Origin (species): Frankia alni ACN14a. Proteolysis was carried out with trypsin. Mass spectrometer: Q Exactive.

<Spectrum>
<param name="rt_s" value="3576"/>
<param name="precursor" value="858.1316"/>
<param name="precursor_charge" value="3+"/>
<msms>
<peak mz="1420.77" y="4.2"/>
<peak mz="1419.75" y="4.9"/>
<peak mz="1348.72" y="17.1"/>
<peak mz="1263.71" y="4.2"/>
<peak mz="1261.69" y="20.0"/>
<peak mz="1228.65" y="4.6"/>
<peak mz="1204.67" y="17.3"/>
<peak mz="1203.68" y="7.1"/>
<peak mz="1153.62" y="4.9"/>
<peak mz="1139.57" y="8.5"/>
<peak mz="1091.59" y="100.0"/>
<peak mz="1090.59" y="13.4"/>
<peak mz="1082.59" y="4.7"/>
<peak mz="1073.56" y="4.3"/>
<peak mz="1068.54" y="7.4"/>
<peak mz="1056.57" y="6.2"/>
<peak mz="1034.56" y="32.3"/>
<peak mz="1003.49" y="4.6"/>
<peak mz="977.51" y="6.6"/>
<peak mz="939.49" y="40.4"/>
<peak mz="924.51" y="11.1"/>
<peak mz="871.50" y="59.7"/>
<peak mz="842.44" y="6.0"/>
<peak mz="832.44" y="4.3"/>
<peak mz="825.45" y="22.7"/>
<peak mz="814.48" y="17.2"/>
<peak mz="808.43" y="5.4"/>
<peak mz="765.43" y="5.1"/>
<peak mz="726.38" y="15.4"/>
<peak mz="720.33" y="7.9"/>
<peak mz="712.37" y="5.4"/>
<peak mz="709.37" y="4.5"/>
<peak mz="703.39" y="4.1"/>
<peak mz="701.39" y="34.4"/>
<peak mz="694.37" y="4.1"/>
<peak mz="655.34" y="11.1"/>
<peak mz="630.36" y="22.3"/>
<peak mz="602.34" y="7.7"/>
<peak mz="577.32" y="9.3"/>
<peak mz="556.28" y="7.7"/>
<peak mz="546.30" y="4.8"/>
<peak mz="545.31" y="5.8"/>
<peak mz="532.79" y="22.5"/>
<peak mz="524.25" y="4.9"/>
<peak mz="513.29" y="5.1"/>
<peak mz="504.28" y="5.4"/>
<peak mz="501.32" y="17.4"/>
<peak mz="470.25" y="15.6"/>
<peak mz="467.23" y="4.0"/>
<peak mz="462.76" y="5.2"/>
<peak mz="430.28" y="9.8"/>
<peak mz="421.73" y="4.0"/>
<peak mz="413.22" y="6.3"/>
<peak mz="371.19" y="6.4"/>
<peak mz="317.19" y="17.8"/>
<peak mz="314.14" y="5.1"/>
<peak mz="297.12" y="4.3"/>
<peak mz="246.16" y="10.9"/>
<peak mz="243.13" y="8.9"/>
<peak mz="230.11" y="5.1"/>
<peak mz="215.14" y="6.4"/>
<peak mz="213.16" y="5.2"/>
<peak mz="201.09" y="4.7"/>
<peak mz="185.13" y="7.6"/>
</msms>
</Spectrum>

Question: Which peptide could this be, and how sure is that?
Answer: IEQGQVAVVTGAASGIGYGLAEALAAR
Posterior probability: 0.99
Close rivals: nothing close

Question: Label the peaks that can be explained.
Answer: 185.13 is internal LA, 201.09 is internal AE, 215.14 is a2, 230.11 is internal TGA, 243.13 is b2, 246.16 is y2, 317.19 is y3, 371.19 is b3, 430.28 is y4, 501.32 is y5, 546.30 is y11(2+), 556.28 is b5, 630.36 is y6, 655.34 is b6, 701.39 is y7, 726.38 is b7, 808.43 is b8-NH3, 814.48 is y8, 825.45 is b8, 871.50 is y9, 924.51 is b9, 1034.56 is y10, 1073.56 is y11-H2O, 1082.59 is b11, 1091.59 is y11, 1153.62 is b12, 1204.67 is y12, 1261.69 is y13, 1348.72 is y14, 1419.75 is y15